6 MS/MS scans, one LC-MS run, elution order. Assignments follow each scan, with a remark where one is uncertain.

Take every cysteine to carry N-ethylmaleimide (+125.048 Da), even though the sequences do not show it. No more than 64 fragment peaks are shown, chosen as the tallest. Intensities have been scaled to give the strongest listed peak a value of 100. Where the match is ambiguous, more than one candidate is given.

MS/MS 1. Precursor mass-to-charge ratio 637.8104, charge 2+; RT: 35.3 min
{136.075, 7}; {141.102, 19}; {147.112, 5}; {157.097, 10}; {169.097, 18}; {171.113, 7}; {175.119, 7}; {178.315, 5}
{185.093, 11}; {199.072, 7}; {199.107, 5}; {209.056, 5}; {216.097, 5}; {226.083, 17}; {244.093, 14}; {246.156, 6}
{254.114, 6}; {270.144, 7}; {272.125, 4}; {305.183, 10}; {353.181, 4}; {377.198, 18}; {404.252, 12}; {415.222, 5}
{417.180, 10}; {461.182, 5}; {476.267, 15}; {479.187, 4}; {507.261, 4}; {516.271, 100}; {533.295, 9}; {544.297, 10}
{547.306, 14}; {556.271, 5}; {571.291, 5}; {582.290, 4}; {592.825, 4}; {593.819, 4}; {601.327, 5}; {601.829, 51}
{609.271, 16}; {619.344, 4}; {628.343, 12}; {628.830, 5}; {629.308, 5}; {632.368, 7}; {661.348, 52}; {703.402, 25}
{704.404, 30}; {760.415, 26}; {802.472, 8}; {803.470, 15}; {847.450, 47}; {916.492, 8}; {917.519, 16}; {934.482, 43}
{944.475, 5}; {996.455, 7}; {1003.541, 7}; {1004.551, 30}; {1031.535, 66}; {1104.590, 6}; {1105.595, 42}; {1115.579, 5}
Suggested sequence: ENPSSVNAVMAR
Chance of being right: 99%
Calculated monoisotopic mass: 1273.6085 Da | Peptide ends: one end was not made by the enzyme
Peak annotations:
175.12  y1 +R
246.16  y2 +A
377.20  y3 +M
476.27  y4 +V
547.31  y5 +A
661.35  y6 +N
760.42  y7 +V
847.45  y8 +S
934.48  y9 +S
1031.54  y10 +P
516.27  y10^2+
244.09  b2 +EN
415.22  y8-H2O^2+
507.26  y10-H2O^2+
226.08  b2-H2O
216.10  a2
157.10  int PS-CO
171.11  int AV
185.09  int PS
254.11  int PSS-H2O
272.13  int PSS
556.27  int PSSVNA

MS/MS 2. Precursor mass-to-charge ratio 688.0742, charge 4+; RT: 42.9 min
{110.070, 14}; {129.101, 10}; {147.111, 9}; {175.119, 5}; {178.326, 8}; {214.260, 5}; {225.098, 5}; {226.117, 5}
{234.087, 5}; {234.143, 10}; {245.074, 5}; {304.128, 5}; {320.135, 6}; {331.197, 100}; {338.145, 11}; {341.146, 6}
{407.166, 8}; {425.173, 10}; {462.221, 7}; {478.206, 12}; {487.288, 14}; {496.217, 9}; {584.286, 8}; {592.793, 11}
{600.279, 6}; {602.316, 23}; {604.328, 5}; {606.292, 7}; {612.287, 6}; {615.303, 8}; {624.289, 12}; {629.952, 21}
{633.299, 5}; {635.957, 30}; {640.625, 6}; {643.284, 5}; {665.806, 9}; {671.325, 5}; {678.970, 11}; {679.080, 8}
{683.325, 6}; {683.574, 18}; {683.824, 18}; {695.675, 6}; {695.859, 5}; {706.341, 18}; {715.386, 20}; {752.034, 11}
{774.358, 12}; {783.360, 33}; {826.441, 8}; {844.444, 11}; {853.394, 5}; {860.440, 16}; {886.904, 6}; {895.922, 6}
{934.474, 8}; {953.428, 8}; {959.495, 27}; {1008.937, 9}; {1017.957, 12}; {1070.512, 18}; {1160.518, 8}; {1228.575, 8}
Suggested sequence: EAHSAPSSRPGSTFH[+15.9949]PQDELDGVPSK
Chance of being right: 50%
Other contenders: EAHSAPSSRP[+15.9949]GSTFHPQDELDGVPSK (prob. 20%)
Peak annotations for the first candidate:
147.11  y1 +K
234.14  y2 +S
331.20  y3 +P
487.29  y5 +GV
602.32  y6 +D
844.44  y8 +EL
592.79  y11^2+ +PQD
752.03  y21^3+
338.15  b3 +EAH
425.17  b4 +S
496.22  b5 +A
462.22  b9^2+
633.30  b13^2+
783.36  b15^2+ +FH[+15.9949]
895.92  b17^2+ +PQ
953.43  b18^2+ +D
635.96  b18^3+
1017.96  b19^2+ +E
678.97  b19^3+
1160.52  b22^2+ +LDG
129.10  y1-H2O
826.44  y8-H2O
1070.51  y10-NH3
584.29  y11-NH3^2+
320.14  b3-H2O
407.17  b4-H2O
478.21  b5-H2O
624.29  b13-H2O^2+
774.36  b15-H2O^2+
886.90  b17-H2O^2+
1008.94  b19-H2O^2+
683.57  precursor-H2O^4+
683.82  precursor-NH3^4+
225.10  int HS
226.12  int PQ
341.15  int PQD
643.28  int PGSTFH[+15.9949]
110.07  imm H

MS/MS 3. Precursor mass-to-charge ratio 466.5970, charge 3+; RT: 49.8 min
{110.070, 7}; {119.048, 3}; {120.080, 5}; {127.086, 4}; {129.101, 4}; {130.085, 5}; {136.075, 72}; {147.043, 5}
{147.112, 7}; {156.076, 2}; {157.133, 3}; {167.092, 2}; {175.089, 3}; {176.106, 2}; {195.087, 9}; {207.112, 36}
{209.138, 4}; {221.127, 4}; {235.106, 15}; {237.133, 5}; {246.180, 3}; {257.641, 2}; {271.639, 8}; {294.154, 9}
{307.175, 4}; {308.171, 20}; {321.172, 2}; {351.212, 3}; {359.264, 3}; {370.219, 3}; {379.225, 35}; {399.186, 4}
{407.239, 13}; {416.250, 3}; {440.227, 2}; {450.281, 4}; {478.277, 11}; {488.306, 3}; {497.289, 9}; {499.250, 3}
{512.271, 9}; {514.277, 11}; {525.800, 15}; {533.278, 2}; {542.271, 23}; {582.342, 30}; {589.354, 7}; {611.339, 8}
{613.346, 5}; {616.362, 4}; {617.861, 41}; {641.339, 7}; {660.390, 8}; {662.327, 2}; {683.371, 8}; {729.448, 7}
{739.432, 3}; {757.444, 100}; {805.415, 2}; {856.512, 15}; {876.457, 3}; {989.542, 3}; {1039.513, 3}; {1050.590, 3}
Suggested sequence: YAIGHVPATELVK
Chance of being right: 99%
Calculated monoisotopic mass: 1396.7715 Da | Peptide ends: one end was not made by the enzyme
Peak annotations:
147.11  y1 +K
246.18  y2 +V
359.26  y3 +L
488.31  y4 +E
589.35  y5 +T
660.39  y6 +A
757.44  y7 +P
379.23  y7^2+
856.51  y8 +V
497.29  y9^2+ +H
1050.59  y10 +G
525.80  y10^2+
582.34  y11^2+ +I
617.86  y12^2+ +A
235.11  b2 +YA
542.27  b5 +IGH
271.64  b5^2+
641.34  b6 +V
321.17  b6^2+
1039.51  b10
129.10  y1-H2O
130.09  y1-NH3
739.43  y7-H2O
370.22  y7-H2O^2+
207.11  a2
514.28  a5
613.35  a6
167.09  int GH-CO
195.09  int GH
209.14  int HV-CO
237.13  int HV
294.15  int GHV
308.17  int IGH
399.19  int PATE
407.24  int IGHV
512.27  int PATEL
611.34  int PATELV
110.07  imm H
136.08  imm Y

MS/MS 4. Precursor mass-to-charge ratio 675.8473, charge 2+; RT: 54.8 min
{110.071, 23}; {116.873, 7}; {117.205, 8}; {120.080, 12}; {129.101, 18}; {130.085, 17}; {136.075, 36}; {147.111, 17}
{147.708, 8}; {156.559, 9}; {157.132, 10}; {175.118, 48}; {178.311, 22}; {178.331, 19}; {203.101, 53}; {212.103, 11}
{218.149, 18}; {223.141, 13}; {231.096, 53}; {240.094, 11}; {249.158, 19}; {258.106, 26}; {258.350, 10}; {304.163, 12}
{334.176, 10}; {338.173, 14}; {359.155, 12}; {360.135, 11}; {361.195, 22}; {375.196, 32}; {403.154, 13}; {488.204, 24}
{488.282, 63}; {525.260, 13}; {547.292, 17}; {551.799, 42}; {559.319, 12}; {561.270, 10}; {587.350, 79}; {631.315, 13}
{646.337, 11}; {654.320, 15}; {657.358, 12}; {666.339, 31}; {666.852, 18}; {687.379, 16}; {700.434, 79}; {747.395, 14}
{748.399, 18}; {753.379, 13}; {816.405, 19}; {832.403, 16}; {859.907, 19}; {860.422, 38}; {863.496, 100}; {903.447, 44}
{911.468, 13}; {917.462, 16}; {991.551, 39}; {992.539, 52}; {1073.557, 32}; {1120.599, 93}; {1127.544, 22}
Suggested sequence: TEQQ[+0.9840]YLVLAER
Chance of being right: 85%
Other contenders: TEQ[+0.9840]QYLVLAER (prob. 10%)
Calculated monoisotopic mass: 1349.6827 Da
Peak annotations for the first candidate:
175.12  y1 +R
304.16  y2 +E
375.20  y3 +A
488.28  y4 +L
587.35  y5 +V
700.43  y6 +L
863.50  y7 +Y
992.54  y8 +Q[+0.9840]
1120.60  y9 +Q
231.10  b2 +TE
359.16  b3 +Q
551.80  y9-H2O^2+
203.10  a2
258.11  int EQ
136.08  imm Y

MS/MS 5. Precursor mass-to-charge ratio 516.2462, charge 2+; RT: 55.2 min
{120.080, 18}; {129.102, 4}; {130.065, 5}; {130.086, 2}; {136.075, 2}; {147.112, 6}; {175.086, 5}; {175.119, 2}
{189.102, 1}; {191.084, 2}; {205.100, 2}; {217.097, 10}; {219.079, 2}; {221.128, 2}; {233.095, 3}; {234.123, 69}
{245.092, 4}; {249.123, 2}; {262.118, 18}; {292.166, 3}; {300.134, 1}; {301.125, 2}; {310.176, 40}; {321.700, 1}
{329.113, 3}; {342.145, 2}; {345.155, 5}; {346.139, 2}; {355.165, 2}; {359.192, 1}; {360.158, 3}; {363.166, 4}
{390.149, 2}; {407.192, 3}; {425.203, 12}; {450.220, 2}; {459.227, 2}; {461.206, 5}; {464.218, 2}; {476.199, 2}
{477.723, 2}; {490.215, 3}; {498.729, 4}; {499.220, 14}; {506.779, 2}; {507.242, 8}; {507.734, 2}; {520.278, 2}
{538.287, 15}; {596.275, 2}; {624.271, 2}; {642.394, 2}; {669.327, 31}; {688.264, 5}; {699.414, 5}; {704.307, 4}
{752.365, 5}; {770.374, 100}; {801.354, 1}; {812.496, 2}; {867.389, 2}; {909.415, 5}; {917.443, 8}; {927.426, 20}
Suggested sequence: NFTMLDYK
Chance of being right: 99%
Calculated monoisotopic mass: 1030.4794 Da | Peptide ends: one end was not made by the enzyme
Peak annotations:
147.11  y1 +K
310.18  y2 +Y
425.20  y3 +D
538.29  y4 +L
669.33  y5 +M
770.37  y6 +T
917.44  y7 +F
459.23  y7^2+
262.12  b2 +NF
363.17  b3 +T
129.10  y1-H2O
130.09  y1-NH3
292.17  y2-H2O
407.19  y3-H2O
520.28  y4-H2O
752.37  y6-H2O
450.22  y7-H2O^2+
245.09  b2-NH3
345.16  b3-H2O
346.14  b3-NH3
476.20  b4-H2O
704.31  b6-H2O
234.12  a2
507.24  precursor-H2O^2+
507.73  precursor-NH3^2+
205.10  int TM-CO
221.13  int FT-CO
233.10  int TM
249.12  int FT
360.16  int MLD
461.21  int TMLD
120.08  imm F
136.08  imm Y

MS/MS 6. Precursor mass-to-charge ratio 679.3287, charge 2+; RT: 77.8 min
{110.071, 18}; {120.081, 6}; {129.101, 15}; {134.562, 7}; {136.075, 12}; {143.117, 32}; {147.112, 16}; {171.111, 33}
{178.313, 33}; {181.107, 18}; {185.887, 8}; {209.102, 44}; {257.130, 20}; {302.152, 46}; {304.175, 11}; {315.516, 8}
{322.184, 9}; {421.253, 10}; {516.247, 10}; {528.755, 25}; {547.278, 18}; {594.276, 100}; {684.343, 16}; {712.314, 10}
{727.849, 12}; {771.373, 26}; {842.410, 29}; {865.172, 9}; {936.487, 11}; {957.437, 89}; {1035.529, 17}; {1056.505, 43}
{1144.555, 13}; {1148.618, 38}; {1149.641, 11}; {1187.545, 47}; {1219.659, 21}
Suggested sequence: AVMVDASHANSQK
Chance of being right: 99%
Calculated monoisotopic mass: 1356.6456 Da | Peptide ends: one end was not made by the enzyme
Peak annotations:
147.11  y1 +K
547.28  y5
684.34  y6 +H
771.37  y7 +S
842.41  y8 +A
957.44  y9 +D
1056.51  y10 +V
528.76  y10^2+
1187.55  y11 +M
594.28  y11^2+
171.11  b2 +AV
302.15  b3 +M
516.25  b5 +VD
129.10  y1-H2O
143.12  a2
181.11  int HA-CO
209.10  int HA
110.07  imm H

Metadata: The study's record names Yarrowia lipolytica and Rhodotorula toruloides. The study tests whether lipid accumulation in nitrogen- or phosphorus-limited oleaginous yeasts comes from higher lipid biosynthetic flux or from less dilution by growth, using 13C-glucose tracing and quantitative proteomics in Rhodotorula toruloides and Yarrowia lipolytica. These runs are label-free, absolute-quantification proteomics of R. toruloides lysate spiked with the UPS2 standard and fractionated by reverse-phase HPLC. Sample details: strain: IFO0880; material: cells; method: label-free data-dependent acquisition, Orbitrap Fusion Lumos. The proteins underwent trypsin digestion. Which fragmentation method? HCD.